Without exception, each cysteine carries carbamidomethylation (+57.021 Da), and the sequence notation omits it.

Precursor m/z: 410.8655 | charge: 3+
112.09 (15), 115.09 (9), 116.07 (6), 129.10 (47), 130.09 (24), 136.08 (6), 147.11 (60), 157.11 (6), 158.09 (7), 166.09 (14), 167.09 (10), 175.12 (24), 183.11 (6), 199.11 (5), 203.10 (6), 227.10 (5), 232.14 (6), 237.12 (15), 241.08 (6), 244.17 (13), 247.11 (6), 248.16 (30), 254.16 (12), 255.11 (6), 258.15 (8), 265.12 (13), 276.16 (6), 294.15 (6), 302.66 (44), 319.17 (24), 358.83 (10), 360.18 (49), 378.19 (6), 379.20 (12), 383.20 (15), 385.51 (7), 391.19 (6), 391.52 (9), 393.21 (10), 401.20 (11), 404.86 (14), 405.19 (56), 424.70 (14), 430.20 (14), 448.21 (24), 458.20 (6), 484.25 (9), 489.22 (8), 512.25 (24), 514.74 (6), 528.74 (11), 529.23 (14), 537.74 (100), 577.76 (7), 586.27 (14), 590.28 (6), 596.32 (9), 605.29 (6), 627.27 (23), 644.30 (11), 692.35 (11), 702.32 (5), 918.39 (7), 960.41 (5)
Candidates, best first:
1) RPEEDRESGR	firm, 99%
Modifications: none
Formula: C47H79N19O20
Matched intensity: 55%
Protein's organism: Homo sapiens
Residues the ladder does not order: none
Peaks accounted for: y(9)++ 537.74 | p-NH3+++ 405.19 | y(6)++ 360.18 | y(5)++ 302.66 | y(4) 448.21 | b(4) 512.25 | y(1) 175.12 | y(3) 319.17 | b(5) 627.27 | b(3) 383.20 | imm R-NH3 112.09 | y(4)-H2O 430.20 | y(7)++ 424.70 | p-H2O+++ 404.86 | y(9)-NH3++ 529.23 | b(2) 254.16 | b(9)++ 528.74 | y(9)+++ 358.83 | a(4) 484.25 | y(8)++ 489.22 | y(1)-NH3 158.09 | y(5)-NH3++ 294.15 | y(2) 232.14 | y(1)-H2O 157.11 | int PE-CO 199.11 | int PE 227.10 | y(8)-NH3 960.41

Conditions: The sample was prepared from Homo sapiens. The sample: clinical group: histologically normal; time: adult; material: natural killer cells; extract: SDS-PAGE gel protein fractionation; method: gel fractionation, LTQ Orbitrap Elite; fraction: 09. The enzyme used for digestion was trypsin. Frag. method: HCD.